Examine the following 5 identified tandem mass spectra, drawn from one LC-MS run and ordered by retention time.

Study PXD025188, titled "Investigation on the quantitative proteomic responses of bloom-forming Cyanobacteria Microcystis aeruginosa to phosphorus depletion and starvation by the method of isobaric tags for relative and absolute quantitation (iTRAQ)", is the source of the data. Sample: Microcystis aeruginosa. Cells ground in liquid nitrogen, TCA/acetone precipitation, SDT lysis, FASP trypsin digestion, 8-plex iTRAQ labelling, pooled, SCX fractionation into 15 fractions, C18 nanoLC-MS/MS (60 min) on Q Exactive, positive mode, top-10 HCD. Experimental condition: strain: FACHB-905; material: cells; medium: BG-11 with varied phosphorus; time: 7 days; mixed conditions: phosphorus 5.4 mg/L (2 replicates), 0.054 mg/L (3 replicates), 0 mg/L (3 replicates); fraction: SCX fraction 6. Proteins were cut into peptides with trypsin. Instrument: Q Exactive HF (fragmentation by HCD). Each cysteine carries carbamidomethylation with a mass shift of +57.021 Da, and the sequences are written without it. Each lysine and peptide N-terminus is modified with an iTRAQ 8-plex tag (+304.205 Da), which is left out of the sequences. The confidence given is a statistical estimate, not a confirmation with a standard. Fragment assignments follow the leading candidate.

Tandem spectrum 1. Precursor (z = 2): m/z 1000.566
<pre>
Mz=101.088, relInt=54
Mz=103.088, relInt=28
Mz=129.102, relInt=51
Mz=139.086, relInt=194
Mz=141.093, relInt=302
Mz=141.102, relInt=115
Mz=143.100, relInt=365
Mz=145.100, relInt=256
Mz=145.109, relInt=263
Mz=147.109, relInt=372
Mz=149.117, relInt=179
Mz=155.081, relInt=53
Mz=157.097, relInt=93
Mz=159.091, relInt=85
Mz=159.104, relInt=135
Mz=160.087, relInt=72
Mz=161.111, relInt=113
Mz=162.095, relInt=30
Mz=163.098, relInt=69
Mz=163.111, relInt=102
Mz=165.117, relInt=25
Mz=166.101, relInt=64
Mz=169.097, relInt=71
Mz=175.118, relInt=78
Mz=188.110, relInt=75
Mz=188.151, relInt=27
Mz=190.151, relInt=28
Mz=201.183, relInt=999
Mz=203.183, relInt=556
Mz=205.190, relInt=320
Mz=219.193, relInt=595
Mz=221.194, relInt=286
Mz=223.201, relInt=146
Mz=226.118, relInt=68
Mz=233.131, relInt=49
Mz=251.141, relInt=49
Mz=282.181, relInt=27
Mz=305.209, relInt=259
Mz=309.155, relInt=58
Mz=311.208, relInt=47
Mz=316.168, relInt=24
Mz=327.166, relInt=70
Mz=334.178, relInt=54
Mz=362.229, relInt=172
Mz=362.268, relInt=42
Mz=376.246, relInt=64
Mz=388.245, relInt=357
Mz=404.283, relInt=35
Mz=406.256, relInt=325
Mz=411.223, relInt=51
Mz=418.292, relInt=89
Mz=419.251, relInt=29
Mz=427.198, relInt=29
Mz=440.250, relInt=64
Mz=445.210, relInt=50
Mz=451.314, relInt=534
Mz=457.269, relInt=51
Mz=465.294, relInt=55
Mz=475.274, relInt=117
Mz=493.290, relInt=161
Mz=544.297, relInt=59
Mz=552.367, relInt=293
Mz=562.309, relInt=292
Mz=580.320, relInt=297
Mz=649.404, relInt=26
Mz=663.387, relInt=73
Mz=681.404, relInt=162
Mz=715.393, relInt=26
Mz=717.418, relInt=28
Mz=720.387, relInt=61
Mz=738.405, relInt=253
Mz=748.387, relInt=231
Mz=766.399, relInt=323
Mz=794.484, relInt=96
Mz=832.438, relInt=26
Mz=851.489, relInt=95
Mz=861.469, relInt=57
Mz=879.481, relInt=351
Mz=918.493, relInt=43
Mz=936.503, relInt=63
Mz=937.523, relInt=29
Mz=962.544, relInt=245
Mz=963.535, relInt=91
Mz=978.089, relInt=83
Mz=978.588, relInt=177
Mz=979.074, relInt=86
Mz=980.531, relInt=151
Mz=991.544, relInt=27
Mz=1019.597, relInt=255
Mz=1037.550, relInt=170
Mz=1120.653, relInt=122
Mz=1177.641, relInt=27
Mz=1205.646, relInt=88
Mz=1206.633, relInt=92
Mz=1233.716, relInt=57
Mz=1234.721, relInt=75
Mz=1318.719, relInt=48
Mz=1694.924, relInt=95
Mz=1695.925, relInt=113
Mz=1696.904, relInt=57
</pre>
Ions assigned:
451.314: y1 +K
552.367: y2 +T
681.404: y3 +E
794.484: y4 +I
1019.597: y7 +GPA
1120.653: y8 +T
1233.716: y9 +L
406.256: b1 +T
493.290: b2 +S
580.320: b3 +S
766.399: b4 +W
879.481: b5 +L
980.531: b6 +T
1037.550: b7 +G
1205.646: b9 +PA
1318.719: b10 +I
663.387: y3-H2O
475.274: b2-H2O
562.309: b3-H2O
748.387: b4-H2O
861.469: b5-H2O
465.294: a2
738.405: a4
851.489: a5
1177.641: a9
991.544: prec-NH3^2+
226.118: internal GPA
282.181: internal PAI
327.166: internal TGPA
411.223: internal PAIE
159.091: imm(W)
305.209: cleaved tag
1234.721: y9 M+1
Putative peptide: TSSWLTGPAIETK with an M+1 precursor - secure, 99%
Backbone bonds with an ion: 11 of 12 | Organism: Microcystis aeruginosa | Measured neutral mass: 1999.117 Da (M+1 peak) | Order not fixed by the main ion series: P8-A9

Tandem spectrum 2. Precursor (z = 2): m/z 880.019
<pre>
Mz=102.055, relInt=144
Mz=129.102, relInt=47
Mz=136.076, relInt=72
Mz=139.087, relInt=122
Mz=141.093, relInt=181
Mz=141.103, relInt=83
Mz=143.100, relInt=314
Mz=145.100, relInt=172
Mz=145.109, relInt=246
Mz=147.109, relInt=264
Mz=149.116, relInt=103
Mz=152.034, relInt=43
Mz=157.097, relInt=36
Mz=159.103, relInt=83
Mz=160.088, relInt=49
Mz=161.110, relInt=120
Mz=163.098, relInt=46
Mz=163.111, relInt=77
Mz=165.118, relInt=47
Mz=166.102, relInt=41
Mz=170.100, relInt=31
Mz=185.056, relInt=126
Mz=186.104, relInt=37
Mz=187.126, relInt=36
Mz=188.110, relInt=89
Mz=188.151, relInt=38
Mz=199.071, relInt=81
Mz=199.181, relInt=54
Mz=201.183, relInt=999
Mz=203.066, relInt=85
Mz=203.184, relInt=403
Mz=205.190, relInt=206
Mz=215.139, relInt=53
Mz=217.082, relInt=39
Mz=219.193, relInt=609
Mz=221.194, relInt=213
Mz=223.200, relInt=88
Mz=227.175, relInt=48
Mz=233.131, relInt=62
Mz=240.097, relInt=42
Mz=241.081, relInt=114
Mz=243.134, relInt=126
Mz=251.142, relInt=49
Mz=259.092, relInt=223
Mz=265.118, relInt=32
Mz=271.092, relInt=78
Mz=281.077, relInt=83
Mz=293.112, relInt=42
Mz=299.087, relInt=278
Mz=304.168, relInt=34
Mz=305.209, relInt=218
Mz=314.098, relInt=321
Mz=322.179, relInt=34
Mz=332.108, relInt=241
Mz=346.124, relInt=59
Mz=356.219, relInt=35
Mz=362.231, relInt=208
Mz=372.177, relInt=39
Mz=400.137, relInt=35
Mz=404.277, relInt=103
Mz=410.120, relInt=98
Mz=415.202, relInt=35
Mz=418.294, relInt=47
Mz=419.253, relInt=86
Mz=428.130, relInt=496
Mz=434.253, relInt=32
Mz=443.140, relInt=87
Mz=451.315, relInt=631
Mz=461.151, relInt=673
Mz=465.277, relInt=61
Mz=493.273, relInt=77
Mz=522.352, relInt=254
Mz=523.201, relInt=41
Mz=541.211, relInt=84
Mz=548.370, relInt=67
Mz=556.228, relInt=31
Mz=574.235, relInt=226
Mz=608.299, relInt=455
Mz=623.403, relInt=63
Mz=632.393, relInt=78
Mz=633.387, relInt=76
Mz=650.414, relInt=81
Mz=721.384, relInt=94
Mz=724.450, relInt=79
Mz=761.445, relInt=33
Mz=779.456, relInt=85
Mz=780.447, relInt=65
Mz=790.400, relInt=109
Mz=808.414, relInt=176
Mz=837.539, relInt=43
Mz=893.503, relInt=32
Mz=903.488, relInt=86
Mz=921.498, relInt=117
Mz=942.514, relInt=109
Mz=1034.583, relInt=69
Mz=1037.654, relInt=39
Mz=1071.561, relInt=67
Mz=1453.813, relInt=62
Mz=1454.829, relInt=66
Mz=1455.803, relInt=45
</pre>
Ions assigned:
451.315: y1 +K
522.352: y2 +A
623.403: y3 +T
724.450: y4 +T
837.539: y5 +I
1037.654: y7 +SI
633.387: y9^2+ +DI
362.231: b1 +G
493.273: b2 +M
608.299: b3 +D
721.384: b4 +I
808.414: b5 +S
921.498: b6 +I
1034.583: b7 +I
790.400: b5-H2O
903.488: b6-H2O
465.277: a2
893.503: a6
305.209: cleaved tag
Putative peptide: GMDISIITTAK with an M+1 precursor - secure, 99%
Backbone bonds with an ion: 10 of 10 | Organism: Microcystis aeruginosa | Measured neutral mass: 1758.023 Da (M+1 peak) | Order not fixed by the main ion series: none

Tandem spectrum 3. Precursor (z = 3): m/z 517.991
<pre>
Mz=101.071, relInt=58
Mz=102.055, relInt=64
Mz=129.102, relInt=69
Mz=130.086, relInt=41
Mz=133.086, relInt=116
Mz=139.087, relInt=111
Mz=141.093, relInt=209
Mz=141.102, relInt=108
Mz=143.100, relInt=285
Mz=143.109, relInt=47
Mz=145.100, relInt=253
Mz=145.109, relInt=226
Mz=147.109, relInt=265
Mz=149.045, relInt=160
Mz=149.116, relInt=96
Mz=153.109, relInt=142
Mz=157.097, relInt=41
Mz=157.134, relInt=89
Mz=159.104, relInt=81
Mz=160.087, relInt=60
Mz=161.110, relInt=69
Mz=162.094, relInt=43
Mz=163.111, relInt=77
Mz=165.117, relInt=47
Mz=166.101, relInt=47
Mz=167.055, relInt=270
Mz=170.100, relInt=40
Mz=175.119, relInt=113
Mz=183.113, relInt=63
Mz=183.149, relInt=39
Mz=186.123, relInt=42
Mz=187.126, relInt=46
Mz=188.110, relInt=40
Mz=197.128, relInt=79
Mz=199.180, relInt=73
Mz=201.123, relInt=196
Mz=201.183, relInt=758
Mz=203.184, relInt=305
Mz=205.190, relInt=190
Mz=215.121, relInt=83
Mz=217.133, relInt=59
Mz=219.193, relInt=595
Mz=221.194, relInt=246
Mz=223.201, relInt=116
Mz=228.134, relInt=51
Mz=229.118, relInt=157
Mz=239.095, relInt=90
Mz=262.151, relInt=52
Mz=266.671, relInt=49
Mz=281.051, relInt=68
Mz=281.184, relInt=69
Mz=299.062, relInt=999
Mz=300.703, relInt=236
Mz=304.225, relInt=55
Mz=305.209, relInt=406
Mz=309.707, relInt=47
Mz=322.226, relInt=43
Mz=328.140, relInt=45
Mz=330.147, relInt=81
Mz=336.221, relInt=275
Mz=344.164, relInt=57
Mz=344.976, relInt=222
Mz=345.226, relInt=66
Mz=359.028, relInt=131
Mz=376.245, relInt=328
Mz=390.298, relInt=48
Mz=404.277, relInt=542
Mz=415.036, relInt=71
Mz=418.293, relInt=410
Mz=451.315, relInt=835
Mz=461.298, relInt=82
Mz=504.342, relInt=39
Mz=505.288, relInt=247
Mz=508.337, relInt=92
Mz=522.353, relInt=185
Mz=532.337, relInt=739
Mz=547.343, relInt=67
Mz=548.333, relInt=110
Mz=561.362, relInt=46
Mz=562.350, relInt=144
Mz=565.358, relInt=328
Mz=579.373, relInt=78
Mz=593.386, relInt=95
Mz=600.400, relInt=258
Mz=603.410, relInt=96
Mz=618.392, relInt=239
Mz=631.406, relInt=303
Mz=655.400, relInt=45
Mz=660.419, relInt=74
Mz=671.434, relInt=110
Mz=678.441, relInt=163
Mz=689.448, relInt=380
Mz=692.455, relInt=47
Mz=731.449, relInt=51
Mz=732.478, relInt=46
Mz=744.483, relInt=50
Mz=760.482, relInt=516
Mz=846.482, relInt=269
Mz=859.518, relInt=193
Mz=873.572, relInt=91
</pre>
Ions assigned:
451.315: y1 +K
579.373: y2 +Q
692.455: y3 +L
418.293: b1 +L
532.337: b2 +N
631.406: b3 +V
744.483: b4 +L
859.518: b5 +D
561.362: y2-H2O
562.350: y2-NH3
390.298: a1
504.342: a2
603.410: a3
101.071: imm(Q)
305.209: cleaved tag
Putative peptide: LNVLDLQK with an M+1 precursor - secure, 99%
Backbone bonds with an ion: 7 of 7 | Organism: Microcystis aeruginosa | Measured neutral mass: 1550.951 Da (M+1 peak) | Order not fixed by the main ion series: none

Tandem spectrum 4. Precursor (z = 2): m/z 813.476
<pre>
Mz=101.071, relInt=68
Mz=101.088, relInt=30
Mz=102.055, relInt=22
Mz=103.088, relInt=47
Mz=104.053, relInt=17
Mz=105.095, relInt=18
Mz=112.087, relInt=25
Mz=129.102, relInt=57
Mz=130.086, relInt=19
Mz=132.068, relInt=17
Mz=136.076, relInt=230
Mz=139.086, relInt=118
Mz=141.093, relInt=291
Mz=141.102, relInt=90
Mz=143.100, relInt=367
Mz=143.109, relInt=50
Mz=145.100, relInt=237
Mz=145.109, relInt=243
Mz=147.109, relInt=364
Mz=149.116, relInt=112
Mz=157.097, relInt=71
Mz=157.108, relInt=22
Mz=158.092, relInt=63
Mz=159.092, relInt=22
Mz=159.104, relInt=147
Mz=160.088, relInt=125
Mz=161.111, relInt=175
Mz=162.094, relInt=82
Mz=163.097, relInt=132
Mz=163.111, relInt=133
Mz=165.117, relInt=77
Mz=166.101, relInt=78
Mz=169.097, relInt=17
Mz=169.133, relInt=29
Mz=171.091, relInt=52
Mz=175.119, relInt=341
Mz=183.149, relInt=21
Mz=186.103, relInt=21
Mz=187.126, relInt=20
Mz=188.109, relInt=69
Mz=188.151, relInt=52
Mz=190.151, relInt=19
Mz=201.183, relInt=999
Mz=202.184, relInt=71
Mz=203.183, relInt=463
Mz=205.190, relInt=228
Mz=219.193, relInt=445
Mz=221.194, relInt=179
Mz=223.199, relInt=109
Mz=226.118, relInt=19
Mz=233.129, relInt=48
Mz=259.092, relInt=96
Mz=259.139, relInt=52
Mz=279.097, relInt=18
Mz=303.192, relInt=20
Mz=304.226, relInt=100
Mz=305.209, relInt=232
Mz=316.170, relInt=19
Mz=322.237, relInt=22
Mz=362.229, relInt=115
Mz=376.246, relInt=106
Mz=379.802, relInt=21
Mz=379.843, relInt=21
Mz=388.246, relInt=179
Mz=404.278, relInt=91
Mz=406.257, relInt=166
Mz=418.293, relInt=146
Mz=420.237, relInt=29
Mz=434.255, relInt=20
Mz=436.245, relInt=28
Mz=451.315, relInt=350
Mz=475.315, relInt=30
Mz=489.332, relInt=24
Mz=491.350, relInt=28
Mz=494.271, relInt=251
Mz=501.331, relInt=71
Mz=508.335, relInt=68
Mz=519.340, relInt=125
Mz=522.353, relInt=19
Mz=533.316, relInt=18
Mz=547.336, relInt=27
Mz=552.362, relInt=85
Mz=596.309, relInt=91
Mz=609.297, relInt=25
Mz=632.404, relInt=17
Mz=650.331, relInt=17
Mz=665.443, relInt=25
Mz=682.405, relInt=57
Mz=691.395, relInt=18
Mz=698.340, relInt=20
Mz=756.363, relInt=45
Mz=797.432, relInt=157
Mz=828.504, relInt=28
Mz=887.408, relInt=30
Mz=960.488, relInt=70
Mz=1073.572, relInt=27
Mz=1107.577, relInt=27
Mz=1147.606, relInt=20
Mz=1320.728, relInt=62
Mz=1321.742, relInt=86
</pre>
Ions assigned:
451.315: y1 +K
552.362: y2 +T
665.443: y3 +L
828.504: y4 +Y
406.257: b1 +T
519.340: b2 +I
682.405: b3 +Y
797.432: b4 +D
960.488: b5 +Y
1073.572: b6 +L
501.331: b2-H2O
491.350: a2
136.076: imm(Y)
305.209: cleaved tag
Putative peptide: TIYDYLTK with an M+1 precursor - probable, 90%
Backbone bonds with an ion: 7 of 7 | Organism: Microcystis aeruginosa | Measured neutral mass: 1624.937 Da (M+1 peak) | Order not fixed by the main ion series: none

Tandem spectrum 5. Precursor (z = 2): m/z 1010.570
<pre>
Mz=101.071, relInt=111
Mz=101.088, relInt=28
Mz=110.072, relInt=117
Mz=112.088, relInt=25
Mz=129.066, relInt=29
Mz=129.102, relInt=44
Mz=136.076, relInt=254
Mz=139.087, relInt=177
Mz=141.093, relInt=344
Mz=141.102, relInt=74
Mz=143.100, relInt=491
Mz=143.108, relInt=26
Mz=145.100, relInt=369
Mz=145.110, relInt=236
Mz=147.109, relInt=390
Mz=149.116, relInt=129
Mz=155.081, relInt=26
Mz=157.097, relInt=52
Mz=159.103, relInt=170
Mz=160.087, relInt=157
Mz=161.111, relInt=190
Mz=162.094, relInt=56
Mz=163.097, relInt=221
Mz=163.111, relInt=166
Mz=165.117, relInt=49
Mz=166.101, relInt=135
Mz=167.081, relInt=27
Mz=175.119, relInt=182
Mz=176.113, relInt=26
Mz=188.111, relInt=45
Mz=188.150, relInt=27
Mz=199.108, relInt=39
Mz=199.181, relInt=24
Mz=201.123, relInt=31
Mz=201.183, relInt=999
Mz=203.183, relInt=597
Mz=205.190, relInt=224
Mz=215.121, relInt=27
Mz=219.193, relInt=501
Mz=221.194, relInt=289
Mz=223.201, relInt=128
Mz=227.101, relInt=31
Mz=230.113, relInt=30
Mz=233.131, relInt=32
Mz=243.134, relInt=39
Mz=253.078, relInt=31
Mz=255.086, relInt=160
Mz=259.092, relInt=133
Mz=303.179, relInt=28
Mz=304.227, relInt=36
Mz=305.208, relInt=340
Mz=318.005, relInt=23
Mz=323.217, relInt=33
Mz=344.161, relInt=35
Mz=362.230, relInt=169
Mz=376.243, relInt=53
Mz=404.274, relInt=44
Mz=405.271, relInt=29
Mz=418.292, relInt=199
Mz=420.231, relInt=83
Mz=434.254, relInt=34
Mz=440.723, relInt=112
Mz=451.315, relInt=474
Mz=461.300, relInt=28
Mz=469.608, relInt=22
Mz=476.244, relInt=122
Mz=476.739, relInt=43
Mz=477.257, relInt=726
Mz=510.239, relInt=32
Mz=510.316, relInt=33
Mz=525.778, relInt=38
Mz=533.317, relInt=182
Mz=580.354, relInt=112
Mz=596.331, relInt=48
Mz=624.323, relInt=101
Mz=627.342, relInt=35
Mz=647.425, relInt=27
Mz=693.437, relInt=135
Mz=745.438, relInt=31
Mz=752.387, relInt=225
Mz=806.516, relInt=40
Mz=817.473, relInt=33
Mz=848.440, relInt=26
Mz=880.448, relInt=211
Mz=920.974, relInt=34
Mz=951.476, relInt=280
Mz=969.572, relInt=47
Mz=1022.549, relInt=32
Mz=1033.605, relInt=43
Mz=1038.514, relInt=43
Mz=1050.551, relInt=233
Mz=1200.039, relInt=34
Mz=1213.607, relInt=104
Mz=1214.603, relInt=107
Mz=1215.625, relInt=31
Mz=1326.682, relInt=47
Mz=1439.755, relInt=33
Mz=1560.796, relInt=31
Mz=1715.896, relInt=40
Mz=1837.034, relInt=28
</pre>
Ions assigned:
451.315: y1 +K
580.354: y2 +E
693.437: y3 +L
806.516: y4 +L
969.572: y5 +Y
362.230: b1 +G
477.257: b2 +D
624.323: b3 +F
752.387: b4 +Q
880.448: b5 +Q
951.476: b6 +A
1050.551: b7 +V
1213.607: b8 +Y
1326.682: b9 +L
1439.755: b10 +L
596.331: a3
1022.549: a7
101.071: imm(Q)
136.076: imm(Y)
305.208: cleaved tag
1214.603: b8 M+1
Putative peptide: GDFQQAVYLLEK with an M+1 precursor - secure, 99%
Backbone bonds with an ion: 11 of 11 | Organism: Microcystis aeruginosa | Measured neutral mass: 2019.125 Da (M+1 peak) | Order not fixed by the main ion series: none